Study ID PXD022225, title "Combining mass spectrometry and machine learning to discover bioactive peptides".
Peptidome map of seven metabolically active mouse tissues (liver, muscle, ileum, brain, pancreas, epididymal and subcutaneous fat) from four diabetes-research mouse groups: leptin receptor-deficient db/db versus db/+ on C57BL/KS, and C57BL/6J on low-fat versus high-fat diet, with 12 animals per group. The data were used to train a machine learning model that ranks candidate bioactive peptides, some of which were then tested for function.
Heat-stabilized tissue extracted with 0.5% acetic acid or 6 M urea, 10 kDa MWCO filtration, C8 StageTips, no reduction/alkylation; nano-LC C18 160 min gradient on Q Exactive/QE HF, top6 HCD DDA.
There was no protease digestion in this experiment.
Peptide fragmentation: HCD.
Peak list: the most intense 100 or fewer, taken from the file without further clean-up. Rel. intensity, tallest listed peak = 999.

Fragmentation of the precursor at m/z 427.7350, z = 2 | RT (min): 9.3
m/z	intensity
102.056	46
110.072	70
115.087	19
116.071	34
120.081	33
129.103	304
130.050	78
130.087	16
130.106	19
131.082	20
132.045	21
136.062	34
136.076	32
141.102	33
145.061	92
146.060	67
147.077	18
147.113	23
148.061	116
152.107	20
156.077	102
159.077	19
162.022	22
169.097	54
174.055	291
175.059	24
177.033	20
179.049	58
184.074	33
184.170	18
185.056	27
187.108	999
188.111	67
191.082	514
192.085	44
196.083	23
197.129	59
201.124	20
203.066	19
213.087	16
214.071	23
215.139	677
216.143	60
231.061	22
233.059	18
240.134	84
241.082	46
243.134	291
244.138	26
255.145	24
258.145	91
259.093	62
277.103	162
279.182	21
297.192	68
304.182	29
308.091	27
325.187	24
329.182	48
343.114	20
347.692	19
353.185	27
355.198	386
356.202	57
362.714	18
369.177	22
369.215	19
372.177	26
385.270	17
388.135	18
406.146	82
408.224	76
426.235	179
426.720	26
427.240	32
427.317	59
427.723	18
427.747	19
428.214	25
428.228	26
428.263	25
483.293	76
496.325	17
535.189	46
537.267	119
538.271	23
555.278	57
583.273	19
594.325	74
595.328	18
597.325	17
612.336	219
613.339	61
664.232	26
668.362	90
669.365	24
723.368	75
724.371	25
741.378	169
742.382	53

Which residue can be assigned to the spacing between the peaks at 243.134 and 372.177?
They sit 129.043 apart, and that matches glutamate (E) (residue mass 129.043).

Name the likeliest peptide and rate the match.
LEEKPAPA
P(correct): 0.99

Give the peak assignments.
102.056 is E immonium; 169.097 is y(2)-H2O; 187.108 is y(2); 188.111 is y(2) isotope; 215.139 is a(2); 216.143 is a(2) isotope; 240.134 is y(3)-H2O; 241.082 is internal EE-H2O; 243.134 is b(2); 244.138 is b(2) isotope; 258.145 is y(3); 259.093 is internal EE; 297.192 is internal KPA; 355.198 is y(4); 356.202 is y(4) isotope; 372.177 is b(3); 426.235 is internal EKPA; 427.240 is internal EKPA isotope; 483.293 is y(5); 594.325 is y(6)-H2O; 595.328 is y(6)-H2O isotope; 597.325 is b(5); 612.336 is y(6); 613.339 is y(6) isotope; 668.362 is b(6); 669.365 is b(6) isotope; 723.368 is y(7)-H2O; 724.371 is y(7)-H2O isotope; 741.378 is y(7); 742.382 is y(7) isotope

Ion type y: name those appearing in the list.
y2, y3, y4, y5, y6 and y7.

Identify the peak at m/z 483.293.
You are looking at y(5) at m/z 483.293, which corresponds to the last 5 residues (KPAPA), charge 1+.